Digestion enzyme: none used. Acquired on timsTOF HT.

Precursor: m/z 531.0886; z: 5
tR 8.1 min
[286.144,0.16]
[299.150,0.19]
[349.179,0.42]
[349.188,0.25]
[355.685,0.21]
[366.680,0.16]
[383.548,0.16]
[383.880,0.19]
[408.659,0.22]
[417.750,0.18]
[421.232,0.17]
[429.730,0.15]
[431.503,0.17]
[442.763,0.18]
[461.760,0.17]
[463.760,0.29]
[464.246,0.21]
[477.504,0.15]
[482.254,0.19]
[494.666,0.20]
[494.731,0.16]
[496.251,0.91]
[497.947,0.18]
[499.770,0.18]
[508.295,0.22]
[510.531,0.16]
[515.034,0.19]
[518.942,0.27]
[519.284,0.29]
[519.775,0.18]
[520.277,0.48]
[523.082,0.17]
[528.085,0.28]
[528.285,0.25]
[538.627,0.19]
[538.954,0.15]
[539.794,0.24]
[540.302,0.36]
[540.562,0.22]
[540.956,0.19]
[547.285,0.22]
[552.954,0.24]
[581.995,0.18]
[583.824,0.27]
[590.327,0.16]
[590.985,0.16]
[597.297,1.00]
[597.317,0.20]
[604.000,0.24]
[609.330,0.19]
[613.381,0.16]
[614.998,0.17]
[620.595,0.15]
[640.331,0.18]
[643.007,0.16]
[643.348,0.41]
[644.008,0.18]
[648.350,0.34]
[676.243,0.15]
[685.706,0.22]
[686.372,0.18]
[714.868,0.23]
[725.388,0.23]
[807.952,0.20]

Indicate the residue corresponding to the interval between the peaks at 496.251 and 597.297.
It works out to 101.046, which fits threonine (T) (residue mass 101.048).

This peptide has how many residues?
Number of residues: 23.

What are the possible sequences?
NRARPDAEKKEMKTITGKTFSSR
Confidence: 99%
Other contenders: nothing close

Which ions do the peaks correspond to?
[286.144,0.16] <?>
[299.150,0.19] <y5 2+>
[349.179,0.42] <y3>
[349.188,0.25] <?>
[355.685,0.21] <b6 2+>
[366.680,0.16] <?>
[383.548,0.16] <?>
[383.880,0.19] <?>
[408.659,0.22] <?>
[417.750,0.18] <?>
[421.232,0.17] <?>
[429.730,0.15] <?>
[431.503,0.17] <?>
[442.763,0.18] <?>
[461.760,0.17] <?>
[463.760,0.29] <?>
[464.246,0.21] <int(KTFS)>
[477.504,0.15] <?>
[482.254,0.19] <?>
[494.666,0.20] <?>
[494.731,0.16] <?>
[496.251,0.91] <y4>
[497.947,0.18] <?>
[499.770,0.18] <?>
[508.295,0.22] <?>
[510.531,0.16] <?>
[515.034,0.19] <?>
[518.942,0.27] <b13 3+>
[519.284,0.29] <?>
[519.775,0.18] <b9 2+>
[520.277,0.48] <?>
[523.082,0.17] <?>
[528.085,0.28] <?>
[528.285,0.25] <?>
[538.627,0.19] <y14 3+>
[538.954,0.15] <?>
[539.794,0.24] <?>
[540.302,0.36] <y10-H2O 2+>
[540.562,0.22] <?>
[540.956,0.19] <?>
[547.285,0.22] <?>
[552.954,0.24] <?>
[581.995,0.18] <?>
[583.824,0.27] <b10 2+>
[590.327,0.16] <b15 3+>
[590.985,0.16] <?>
[597.297,1.00] <y5>
[597.317,0.20] <?>
[604.000,0.24] <?>
[609.330,0.19] <?>
[613.381,0.16] <?>
[614.998,0.17] <?>
[620.595,0.15] <?>
[640.331,0.18] <?>
[643.007,0.16] <b17 3+>
[643.348,0.41] <?>
[644.008,0.18] <?>
[648.350,0.34] <b11 2+>
[676.243,0.15] <?>
[685.706,0.22] <b18 3+>
[686.372,0.18] <y18 3+>
[714.868,0.23] <?>
[725.388,0.23] <y6>
[807.952,0.20] <?>

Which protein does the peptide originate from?
Actin-related protein 2/3 complex subunit 2 (Arpc2, Q9CVB6), residues 278 to 300.

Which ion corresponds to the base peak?
Peak m/z 597.297 -> y5: the last 5 residues (TFSSR), charge 1+.